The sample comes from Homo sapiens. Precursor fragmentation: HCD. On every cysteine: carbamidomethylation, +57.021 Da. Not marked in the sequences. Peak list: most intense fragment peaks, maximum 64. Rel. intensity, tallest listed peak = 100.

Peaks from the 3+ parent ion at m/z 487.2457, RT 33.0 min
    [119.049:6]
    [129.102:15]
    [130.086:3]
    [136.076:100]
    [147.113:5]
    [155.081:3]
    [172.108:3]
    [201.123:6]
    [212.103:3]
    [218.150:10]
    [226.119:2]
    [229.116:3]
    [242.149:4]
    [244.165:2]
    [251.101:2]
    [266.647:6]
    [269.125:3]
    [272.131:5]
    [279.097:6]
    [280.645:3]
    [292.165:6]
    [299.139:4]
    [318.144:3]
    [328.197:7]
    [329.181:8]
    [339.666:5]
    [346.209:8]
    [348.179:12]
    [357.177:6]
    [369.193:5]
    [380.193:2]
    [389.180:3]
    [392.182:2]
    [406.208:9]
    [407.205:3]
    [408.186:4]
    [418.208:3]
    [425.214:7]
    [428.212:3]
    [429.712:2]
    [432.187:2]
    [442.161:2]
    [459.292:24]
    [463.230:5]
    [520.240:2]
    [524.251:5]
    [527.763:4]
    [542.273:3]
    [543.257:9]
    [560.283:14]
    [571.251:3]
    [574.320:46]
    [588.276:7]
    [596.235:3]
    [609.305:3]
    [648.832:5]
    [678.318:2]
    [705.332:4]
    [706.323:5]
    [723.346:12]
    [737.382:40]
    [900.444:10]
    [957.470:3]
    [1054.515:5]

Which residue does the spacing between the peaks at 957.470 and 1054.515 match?
A residue mass of 97.053, that of proline (P), matches the observed gap of 97.045.

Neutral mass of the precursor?
By the relation M = (m/z − 1.00728) × 3, M is 1458.715 Da.

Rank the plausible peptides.
YKNPGYYDIQAK
Confidence: very high

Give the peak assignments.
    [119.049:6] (?)
    [129.102:15] (y1-H2O)
    [130.086:3] (y1-NH3)
    [136.076:100] (imm Y)
    [147.113:5] (y1)
    [155.081:3] (int(PG))
    [172.108:3] (?)
    [201.123:6] (y2-NH3)
    [212.103:3] (int(NP))
    [218.150:10] (y2)
    [226.119:2] (?)
    [229.116:3] (int(DI))
    [242.149:4] (int(IQ))
    [244.165:2] (?)
    [251.101:2] (int(YD-CO))
    [266.647:6] (?)
    [269.125:3] (int(NPG))
    [272.131:5] (b5-NH3^2)
    [279.097:6] (int(YD))
    [280.645:3] (b5^2)
    [292.165:6] (b2)
    [299.139:4] (?)
    [318.144:3] (int(PGY))
    [328.197:7] (y3-H2O)
    [329.181:8] (y3-NH3)
    [339.666:5] (?)
    [346.209:8] (y3)
    [348.179:12] (?)
    [357.177:6] (int(DIQ))
    [369.193:5] (y6^2)
    [380.193:2] (?)
    [389.180:3] (b3-NH3)
    [392.182:2] (int(YDI))
    [406.208:9] (b3)
    [407.205:3] (?)
    [408.186:4] (?)
    [418.208:3] (?)
    [425.214:7] (?)
    [428.212:3] (int(DIQA))
    [429.712:2] (?)
    [432.187:2] (int(NPGY))
    [442.161:2] (int(YYD))
    [459.292:24] (y4)
    [463.230:5] (?)
    [520.240:2] (int(YDIQ))
    [524.251:5] (?)
    [527.763:4] (y9^2)
    [542.273:3] (b5-H2O)
    [543.257:9] (b5-NH3)
    [560.283:14] (b5)
    [571.251:3] (?)
    [574.320:46] (y5)
    [588.276:7] (?)
    [596.235:3] (int(PGYYD))
    [609.305:3] (?)
    [648.832:5] (y11^2)
    [678.318:2] (?)
    [705.332:4] (b6-H2O)
    [706.323:5] (b6-NH3)
    [723.346:12] (b6)
    [737.382:40] (y6)
    [900.444:10] (y7)
    [957.470:3] (y8)
    [1054.515:5] (y9)

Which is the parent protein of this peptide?
Intelectin-1 (ITLN1, Q8WWA0), residues 134 to 145; the same sequence is also encoded elsewhere (other genes: 1).

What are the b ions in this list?
b2, b3, b5 and b6.